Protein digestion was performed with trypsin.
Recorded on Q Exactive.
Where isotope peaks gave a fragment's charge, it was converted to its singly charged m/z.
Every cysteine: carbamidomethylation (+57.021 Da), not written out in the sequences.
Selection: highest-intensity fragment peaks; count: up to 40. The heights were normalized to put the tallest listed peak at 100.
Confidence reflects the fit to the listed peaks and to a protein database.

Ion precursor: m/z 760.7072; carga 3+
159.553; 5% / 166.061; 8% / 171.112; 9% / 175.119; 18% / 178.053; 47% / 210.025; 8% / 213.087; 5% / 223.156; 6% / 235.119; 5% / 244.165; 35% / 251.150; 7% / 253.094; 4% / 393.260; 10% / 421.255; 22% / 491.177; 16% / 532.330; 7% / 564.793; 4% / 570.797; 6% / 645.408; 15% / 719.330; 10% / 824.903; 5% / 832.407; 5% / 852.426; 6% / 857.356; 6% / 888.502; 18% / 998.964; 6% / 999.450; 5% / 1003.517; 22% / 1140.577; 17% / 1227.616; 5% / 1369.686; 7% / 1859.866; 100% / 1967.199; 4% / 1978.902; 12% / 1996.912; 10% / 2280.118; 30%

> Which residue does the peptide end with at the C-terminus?
Arginine (R)

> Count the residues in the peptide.
It has 20 residues.

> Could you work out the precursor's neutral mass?
The calculation (m/z − 1.00728) × 3 returns 2279.100 Da.

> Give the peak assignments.
mz,ion
1859.87,y16+
2280.12,p+
1003.52,y8+
421.26,b4+
888.50,y7+
175.12,y1+
1140.58,y9+
491.18,PDYD internal
645.41,y5+
1978.90,y17-H2O+
1996.91,y17+
393.26,a4+
171.11,b2+
532.33,y4+
1369.69,y12+
251.15,IH internal
998.96,y17++
223.16,IH-CO internal
570.80,y9++
235.12,HP internal
213.09,PD internal
1227.62,y10+
253.09,HD internal

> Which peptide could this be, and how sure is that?
AVIHPDYDAASHDQDIMLLR
Match confidence: firm
Lower-ranked matches: none close

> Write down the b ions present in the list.
b2 and b4.

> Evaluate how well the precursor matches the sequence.
Theory gives m/z 760.7074; the error is then -0.3 ppm.

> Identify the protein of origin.
Kallikrein-6 (KLK6, Q92876), residues 92 to 111.

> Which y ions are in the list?
y1, y4, y5, y7, y8, y9, y10, y12, y16 and y17.